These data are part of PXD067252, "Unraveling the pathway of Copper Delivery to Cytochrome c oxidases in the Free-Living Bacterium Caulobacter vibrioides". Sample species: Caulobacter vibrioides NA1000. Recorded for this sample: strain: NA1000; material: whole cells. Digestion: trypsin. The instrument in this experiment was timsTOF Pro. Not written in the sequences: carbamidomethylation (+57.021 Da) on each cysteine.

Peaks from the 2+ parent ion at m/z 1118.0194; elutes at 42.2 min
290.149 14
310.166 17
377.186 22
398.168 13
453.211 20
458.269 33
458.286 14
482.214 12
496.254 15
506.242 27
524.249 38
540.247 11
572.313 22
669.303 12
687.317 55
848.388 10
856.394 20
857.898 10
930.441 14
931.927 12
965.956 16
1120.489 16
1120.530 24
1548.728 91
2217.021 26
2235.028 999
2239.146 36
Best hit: SFAAFYPFYMTEHANPVSR
Match confidence: 0.90
Lower-ranked matches: none close
Calculated monoisotopic mass: 2234.0255 Da | Precursor mass error: -0.6 ppm | Share of listed intensity explained: 83% | Protein match: DUF962 domain-containing protein (CCNA_03266, A0A0H3CEF9) | Location: 15-33 | Species: Caulobacter vibrioides | Measured neutral mass: 2234.024 Da | Order taken from the database: S1-A4, P7-A14, P16-R19
Ion assignments: 377.186 b4; 458.269 y4; 496.254 a5; 506.242 b5-H2O; 524.249 b5; 572.313 y5; 669.303 b6-H2O; 687.317 b6; 856.394 y14²⁺; 1548.728 y13; 2235.028 p